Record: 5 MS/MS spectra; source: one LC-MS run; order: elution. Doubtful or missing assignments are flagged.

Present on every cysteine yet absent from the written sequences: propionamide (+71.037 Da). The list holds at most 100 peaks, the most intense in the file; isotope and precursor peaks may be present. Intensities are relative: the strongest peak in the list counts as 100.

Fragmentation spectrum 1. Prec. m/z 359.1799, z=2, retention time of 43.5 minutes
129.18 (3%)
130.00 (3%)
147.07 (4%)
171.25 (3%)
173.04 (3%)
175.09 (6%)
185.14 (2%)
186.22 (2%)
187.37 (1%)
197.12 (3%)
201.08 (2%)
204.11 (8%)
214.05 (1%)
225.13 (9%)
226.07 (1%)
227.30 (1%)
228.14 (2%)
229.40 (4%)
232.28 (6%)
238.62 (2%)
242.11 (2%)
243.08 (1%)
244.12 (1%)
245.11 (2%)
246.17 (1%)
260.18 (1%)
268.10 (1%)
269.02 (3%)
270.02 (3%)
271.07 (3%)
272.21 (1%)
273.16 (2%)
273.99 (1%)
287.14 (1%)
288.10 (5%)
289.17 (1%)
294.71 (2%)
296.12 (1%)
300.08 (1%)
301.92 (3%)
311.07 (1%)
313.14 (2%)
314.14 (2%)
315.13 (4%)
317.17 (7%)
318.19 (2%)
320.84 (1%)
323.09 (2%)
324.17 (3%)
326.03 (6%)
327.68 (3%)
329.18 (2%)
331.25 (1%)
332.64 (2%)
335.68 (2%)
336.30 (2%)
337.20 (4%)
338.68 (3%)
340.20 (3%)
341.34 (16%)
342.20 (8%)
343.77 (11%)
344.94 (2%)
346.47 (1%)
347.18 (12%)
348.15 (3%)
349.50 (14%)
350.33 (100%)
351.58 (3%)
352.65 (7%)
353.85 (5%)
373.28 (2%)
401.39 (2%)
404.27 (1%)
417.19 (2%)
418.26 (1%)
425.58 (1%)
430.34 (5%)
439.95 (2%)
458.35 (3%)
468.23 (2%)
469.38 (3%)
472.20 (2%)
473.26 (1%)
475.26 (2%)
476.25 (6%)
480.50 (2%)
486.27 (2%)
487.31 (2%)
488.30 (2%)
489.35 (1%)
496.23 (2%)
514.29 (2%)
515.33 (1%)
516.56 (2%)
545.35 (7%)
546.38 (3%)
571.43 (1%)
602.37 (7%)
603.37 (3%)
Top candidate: EASTPGR (65%)
Measured neutral mass: 716.345 Da
Explained peaks: [(175.09, "y1"), (232.28, "y2"), (329.18, "y3"), (430.34, "y4"), (201.08, "b2"), (288.10, "b3"), (486.27, "b5"), (468.23, "b5-H2O"), (350.33, "parent-H2O²⁺")]

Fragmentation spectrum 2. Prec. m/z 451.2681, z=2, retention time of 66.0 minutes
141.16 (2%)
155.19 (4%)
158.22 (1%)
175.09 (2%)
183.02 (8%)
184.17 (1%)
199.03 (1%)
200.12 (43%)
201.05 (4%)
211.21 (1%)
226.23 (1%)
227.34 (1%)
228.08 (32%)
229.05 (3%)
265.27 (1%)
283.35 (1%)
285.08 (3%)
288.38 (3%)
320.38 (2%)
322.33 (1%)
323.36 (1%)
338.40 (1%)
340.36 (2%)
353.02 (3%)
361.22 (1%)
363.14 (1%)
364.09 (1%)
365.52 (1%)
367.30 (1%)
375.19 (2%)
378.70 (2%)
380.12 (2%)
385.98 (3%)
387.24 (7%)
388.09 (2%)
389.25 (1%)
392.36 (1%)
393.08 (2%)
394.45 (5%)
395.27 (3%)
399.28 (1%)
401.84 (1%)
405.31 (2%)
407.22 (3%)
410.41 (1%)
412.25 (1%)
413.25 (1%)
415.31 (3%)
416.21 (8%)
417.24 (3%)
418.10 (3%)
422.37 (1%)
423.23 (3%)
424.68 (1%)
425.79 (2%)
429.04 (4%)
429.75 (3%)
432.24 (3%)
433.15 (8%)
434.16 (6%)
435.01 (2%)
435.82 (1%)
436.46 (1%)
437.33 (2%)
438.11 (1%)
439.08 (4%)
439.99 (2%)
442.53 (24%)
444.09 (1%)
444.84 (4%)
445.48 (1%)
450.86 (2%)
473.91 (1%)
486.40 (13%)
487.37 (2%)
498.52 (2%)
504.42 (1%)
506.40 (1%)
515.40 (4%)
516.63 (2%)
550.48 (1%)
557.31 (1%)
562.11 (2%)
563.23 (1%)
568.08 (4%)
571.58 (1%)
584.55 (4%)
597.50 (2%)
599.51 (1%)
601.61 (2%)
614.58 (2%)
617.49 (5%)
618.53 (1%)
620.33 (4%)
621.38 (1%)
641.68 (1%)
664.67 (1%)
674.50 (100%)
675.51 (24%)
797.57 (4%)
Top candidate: CIQVVIR (40%); or CIVQVIR (25%); or CIVVQIR (5%)
The order of two neighbouring residues is in doubt.
Measured neutral mass: 900.522 Da
Explained peaks for the leading candidate: [(175.09, "y1"), (387.24, "y3"), (486.40, "y4"), (416.21, "b3"), (515.40, "b4"), (442.53, "parent-H2O²⁺"), (417.24, "b3 isotope"), (487.37, "y4 isotope")]

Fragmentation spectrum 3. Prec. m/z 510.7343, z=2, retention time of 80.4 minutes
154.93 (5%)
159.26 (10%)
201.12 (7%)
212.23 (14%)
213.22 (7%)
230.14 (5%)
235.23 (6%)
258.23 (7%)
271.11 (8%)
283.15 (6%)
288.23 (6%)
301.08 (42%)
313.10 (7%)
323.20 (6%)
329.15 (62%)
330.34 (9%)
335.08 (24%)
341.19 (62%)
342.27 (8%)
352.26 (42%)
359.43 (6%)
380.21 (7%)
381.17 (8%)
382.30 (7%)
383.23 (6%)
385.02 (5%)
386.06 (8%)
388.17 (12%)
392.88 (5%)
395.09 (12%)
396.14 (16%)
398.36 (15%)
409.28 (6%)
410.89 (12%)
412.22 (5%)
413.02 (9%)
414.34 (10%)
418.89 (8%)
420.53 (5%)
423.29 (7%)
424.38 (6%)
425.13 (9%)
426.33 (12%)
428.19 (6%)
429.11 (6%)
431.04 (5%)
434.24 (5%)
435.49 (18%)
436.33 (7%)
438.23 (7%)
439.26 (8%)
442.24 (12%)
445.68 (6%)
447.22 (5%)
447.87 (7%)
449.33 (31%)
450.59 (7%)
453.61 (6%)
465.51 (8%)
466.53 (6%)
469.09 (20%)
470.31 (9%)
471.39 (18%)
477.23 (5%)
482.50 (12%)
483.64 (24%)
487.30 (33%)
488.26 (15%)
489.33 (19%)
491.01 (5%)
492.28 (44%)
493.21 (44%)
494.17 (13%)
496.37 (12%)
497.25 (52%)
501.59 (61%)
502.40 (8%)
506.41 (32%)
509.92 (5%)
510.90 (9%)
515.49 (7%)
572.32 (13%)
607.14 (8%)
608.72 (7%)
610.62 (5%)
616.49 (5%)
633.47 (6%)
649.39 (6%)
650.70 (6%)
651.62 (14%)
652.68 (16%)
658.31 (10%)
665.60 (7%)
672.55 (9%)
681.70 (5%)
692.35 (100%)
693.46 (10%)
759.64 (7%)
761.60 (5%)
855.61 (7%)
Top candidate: ATGVWGPWM(ox) (99%)
Measured neutral mass: 1019.454 Da
Explained peaks: [(352.26, "y2"), (449.33, "y3"), (506.41, "y4"), (692.35, "y5"), (230.14, "b3"), (329.15, "b4"), (515.49, "b5"), (572.32, "b6"), (855.61, "b8"), (212.23, "b3-H2O"), (497.25, "b5-H2O"), (501.59, "parent-H2O²⁺"), (159.26, "Imm-W"), (693.46, "y5 isotope")]

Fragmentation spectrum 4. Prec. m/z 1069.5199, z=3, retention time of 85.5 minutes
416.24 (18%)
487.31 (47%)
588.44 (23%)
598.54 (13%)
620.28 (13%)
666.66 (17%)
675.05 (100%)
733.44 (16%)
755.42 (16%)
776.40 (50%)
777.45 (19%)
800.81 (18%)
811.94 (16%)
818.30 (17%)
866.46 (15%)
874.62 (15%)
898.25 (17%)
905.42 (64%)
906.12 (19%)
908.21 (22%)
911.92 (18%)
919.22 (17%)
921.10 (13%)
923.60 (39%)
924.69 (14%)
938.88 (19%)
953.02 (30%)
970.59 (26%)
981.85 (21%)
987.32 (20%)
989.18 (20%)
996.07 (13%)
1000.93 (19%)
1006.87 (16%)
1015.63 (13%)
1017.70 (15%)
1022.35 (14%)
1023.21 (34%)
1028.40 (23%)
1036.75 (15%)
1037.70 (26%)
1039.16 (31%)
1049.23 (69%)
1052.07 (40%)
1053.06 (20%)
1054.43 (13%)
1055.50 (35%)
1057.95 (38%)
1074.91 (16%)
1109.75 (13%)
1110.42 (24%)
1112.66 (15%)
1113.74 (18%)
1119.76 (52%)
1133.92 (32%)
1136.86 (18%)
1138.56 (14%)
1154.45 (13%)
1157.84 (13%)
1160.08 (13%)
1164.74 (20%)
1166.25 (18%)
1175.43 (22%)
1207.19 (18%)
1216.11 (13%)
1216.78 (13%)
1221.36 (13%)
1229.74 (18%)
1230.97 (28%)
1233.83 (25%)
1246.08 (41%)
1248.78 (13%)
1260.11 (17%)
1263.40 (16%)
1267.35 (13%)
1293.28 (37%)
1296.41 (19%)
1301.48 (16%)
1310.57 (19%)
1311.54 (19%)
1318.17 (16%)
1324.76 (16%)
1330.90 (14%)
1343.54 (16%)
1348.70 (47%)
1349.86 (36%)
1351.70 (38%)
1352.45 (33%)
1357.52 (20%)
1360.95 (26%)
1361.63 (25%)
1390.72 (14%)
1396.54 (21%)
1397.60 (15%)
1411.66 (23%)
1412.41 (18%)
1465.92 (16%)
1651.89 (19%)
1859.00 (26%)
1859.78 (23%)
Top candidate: TVAISDAAQLPHDYCTTPGGTLFSTTPGGTR (90%)
Measured neutral mass: 3205.538 Da
Explained peaks: [(487.31, "y5"), (588.44, "y6"), (776.40, "y8"), (923.60, "y9"), (1348.70, "y14"), (675.05, "y14²⁺"), (1411.66, "y27²⁺"), (970.59, "b10"), (1859.00, "b17"), (1216.11, "b23²⁺"), (1360.95, "b26²⁺"), (921.10, "b17-H2O²⁺"), (1207.19, "b23-H2O²⁺"), (1351.70, "b26-H2O²⁺"), (1310.57, "y25²⁺ or b25²⁺"), (777.45, "y8 isotope"), (924.69, "y9 isotope"), (1349.86, "y14 isotope")]

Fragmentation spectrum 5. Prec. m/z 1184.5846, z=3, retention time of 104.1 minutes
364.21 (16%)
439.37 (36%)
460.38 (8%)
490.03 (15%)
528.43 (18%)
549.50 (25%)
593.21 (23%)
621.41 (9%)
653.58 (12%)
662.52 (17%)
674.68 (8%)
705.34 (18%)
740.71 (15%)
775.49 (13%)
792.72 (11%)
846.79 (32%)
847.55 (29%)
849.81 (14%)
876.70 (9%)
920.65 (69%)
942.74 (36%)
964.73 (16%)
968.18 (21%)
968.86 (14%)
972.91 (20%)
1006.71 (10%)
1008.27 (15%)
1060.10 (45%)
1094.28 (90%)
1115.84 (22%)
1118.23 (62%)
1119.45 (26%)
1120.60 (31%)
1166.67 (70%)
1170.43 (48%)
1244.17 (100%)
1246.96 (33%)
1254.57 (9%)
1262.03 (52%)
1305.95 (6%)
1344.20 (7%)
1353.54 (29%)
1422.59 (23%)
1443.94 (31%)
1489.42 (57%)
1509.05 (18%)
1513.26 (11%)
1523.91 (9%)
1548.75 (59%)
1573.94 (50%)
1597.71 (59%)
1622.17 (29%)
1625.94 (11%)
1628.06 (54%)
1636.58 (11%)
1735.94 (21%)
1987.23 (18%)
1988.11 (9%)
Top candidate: unassigned
Measured neutral mass: 3550.732 Da

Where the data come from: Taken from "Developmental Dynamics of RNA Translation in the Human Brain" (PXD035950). The sample was sourced from Homo sapiens. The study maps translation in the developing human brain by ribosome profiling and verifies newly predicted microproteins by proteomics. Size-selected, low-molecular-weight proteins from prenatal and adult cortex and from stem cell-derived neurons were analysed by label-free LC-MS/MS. Conditions of this sample: material: neurons. Protease for the digest: trypsin. How were the spectra acquired? On LTQ Orbitrap Velos, using CID. Fragment tolerance: 0.5 m/z.